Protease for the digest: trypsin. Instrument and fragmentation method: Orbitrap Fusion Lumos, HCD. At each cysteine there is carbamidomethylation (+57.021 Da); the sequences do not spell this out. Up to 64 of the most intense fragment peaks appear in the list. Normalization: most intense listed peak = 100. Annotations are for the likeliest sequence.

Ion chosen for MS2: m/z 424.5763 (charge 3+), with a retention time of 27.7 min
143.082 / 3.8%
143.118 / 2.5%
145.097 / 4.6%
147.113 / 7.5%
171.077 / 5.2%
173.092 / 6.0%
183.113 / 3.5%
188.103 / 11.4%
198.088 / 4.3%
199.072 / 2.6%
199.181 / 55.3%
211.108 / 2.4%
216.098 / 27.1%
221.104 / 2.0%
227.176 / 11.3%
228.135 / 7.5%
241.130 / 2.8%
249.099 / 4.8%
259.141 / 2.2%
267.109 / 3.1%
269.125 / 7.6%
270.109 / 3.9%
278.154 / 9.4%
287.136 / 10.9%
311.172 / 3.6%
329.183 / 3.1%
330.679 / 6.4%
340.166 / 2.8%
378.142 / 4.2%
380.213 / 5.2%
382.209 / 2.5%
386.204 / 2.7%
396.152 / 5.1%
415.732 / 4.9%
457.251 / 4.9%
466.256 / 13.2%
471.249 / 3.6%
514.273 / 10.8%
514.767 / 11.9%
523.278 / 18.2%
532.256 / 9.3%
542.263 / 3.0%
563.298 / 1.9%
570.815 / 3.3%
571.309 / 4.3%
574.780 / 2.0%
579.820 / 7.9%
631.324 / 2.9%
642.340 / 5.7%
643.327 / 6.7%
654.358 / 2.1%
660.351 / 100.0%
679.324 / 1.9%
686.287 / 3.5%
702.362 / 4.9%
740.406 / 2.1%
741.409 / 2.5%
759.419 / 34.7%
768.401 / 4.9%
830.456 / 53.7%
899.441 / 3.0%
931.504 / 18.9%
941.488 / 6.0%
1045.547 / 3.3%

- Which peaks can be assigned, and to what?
  145.097 is int(TA-CO); 147.113 is y1; 173.092 is int(TA); 188.103 is int(NT-CO); 198.088 is int(NT-H2O); 199.181 is a2; 216.098 is int(NT); 227.176 is b2; 228.135 is int(LN); 269.125 is int(NTA-H2O); 278.154 is y2; 287.136 is int(NTA); 311.172 is y8+++; 329.183 is int(LNT); 330.679 is y5++; 380.213 is y6++; 386.204 is int(NTAV); 415.732 is y7++; 457.251 is y8-H2O++; 466.256 is y8++; 514.273 is y9-H2O++; 514.767 is y9-NH3++; 523.278 is y9++; 563.298 is y4; 570.815 is y10-H2O++; 571.309 is y10-NH3++; 579.820 is y10++; 642.340 is y5-H2O; 643.327 is y5-NH3; 660.351 is y5; 741.409 is y6-H2O; 759.419 is y6; 830.456 is y7; 931.504 is y8; 1045.547 is y9

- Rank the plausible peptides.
  LLNTAVPREMK [0.99]